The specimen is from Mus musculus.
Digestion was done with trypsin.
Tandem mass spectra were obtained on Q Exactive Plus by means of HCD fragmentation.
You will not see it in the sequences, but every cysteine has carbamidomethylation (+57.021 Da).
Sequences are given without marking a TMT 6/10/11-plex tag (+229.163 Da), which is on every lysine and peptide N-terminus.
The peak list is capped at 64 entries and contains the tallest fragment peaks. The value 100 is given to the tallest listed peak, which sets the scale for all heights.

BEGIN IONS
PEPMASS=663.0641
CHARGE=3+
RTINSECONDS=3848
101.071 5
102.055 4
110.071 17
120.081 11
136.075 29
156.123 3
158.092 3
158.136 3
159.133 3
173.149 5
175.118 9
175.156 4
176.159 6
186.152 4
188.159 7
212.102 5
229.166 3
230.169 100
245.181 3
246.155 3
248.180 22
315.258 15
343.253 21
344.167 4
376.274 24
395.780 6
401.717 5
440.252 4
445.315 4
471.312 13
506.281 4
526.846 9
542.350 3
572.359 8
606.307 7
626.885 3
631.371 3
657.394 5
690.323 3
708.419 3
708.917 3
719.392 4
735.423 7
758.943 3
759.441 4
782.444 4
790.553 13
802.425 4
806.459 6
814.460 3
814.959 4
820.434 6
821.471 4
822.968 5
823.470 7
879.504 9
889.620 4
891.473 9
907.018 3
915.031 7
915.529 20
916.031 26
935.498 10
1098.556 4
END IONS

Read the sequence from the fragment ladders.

From precursor m/z 663.0641 and charge 3+, the neutral mass comes to 1986.170 Da.

y-ion series, C-terminus onward, starting at 19.018 (water plus a proton):
y1 376.274: +357.256 = K(+229.16)
y3 790.553: +414.279 = a gap that may be G + K(+229.16) (this step gives no order)
y4 889.620: +99.067 = V
Remainder from the last y ion to MH+: 1097.56 = a gap of unknown composition

b series (read from the N-terminus; start 1.007, a proton):
b1 343.253: +342.246 = L/I with the terminal +229.16
b2 471.312: +128.059 = Q
b3 572.359: +101.047 = T
b4 735.423: +163.064 = Y
b5 806.459: +71.036 = A
b6 935.498: +129.039 = E
b7 1098.556: +163.058 = Y

The steps fix LQTYAEYV[414.279 Da]K, where a mass stands for residues that they leave open. Read L as L or I.

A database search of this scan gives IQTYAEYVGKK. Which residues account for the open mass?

Gap 414.279 -> GK[+229.1629] (414.279)
The peptide's calculated mass is 1986.176 Da.

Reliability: 99%
What each peak is: 101.071 (Q immonium), 102.055 (E immonium), 136.075 (Y immonium), 230.169 (cleaved tag), 315.258 (a1), 343.253 (b1), 376.274 (y1), 395.780 (y3^2), 445.315 (y4^2), 471.312 (b2), 526.846 (y5^2), 572.359 (b3), 626.885 (y7^2), 657.394 (precursor-17^3), 708.419 (y8^2), 708.917 (y8^2 isotope), 735.423 (b4), 758.943 (y9^2), 759.441 (y9^2 isotope), 790.553 (y3), 806.459 (b5), 814.460 (y10-17^2), 814.959 (y10-17^2 isotope), 822.968 (y10^2), 823.470 (y10^2 isotope), 889.620 (y4), 935.498 (b6), 1098.556 (b7)